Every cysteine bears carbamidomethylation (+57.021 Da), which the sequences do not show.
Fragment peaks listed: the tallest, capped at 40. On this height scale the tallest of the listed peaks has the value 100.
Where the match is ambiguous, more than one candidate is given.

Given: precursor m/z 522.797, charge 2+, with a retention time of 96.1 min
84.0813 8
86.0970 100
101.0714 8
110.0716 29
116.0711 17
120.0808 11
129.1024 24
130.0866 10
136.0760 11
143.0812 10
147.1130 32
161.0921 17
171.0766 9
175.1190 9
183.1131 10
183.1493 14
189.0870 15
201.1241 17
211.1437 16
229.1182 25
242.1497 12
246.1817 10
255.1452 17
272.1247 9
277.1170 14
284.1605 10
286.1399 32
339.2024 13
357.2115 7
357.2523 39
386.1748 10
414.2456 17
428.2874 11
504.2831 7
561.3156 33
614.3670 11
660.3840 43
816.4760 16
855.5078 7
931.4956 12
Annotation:
86.0970: L/I immonium
120.0808: F immonium
143.0812: int(AA)
175.1190: y1
201.1241: a2
229.1182: b2
255.1452: y2-NH3
272.1247: int(DGV)
286.1399: b3
414.2456: y4
561.3156: y5
660.3840: y6
816.4760: y8
931.4956: y9
Possible identities:
1. LDGVVFAAPR [99%]
Molecular formula: C48H77N13O13 | Monoisotopic mass: 1043.5764 Da | Protein's organism: Caenorhabditis elegans
Apparently also in the isolation window: STLQWAPIK/2 at m/z 522.30, with y1 147.1130, b2 189.0870, y3 357.2523, y4 428.2874, y5 614.3670, y7 855.5078

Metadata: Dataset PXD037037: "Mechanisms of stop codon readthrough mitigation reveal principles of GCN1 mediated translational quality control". Organisms in this study: Caenorhabditis elegans and Homo sapiens. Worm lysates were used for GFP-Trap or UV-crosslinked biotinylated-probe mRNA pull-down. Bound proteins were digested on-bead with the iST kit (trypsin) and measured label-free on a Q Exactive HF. Proteins were proteolysed with trypsin. Run on Q Exactive HF, fragmented with HCD.